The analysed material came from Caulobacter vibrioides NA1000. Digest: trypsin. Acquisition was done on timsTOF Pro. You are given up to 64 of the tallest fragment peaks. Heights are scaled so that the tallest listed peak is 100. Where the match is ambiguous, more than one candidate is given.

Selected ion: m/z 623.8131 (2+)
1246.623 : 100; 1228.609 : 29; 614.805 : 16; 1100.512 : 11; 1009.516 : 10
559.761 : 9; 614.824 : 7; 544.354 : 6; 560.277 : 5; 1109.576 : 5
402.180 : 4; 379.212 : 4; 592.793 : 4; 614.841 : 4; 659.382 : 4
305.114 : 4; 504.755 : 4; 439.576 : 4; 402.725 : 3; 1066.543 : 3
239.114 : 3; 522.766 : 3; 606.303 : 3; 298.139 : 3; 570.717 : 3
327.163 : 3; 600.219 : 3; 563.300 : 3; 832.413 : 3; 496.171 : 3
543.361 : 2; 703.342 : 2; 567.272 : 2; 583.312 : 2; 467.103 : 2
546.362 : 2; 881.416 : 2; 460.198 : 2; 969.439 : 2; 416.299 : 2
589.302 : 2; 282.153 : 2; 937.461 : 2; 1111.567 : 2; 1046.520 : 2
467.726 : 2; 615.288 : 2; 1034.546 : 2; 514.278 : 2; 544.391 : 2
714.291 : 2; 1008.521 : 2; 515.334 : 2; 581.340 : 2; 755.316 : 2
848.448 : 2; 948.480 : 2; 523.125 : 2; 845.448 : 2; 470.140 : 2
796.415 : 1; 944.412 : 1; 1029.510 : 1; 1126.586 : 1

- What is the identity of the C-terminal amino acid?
  K (lysine).

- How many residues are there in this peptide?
  10 residues.

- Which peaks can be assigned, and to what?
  [(416.299, "y(3)"), (544.354, "y(4)"), (659.382, "y(5)"), (845.448, "y(7)"), (1008.521, "y(8)"), (504.755, "y(8)++"), (1109.576, "y(9)"), (239.114, "b(2)"), (402.180, "b(3)"), (944.412, "b(8)"), (1100.512, "b(9)"), (614.805, "prec-H2O++"), (615.288, "prec-NH3++"), (1246.623, "prec")]

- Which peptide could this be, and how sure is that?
  1) HTYGEDQIRK	firm

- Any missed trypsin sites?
  The number of missed sites is 1: after R9.

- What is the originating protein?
  Aminopeptidase N (CCNA_03680, A0A0H3CCT8), residues 971 to 980.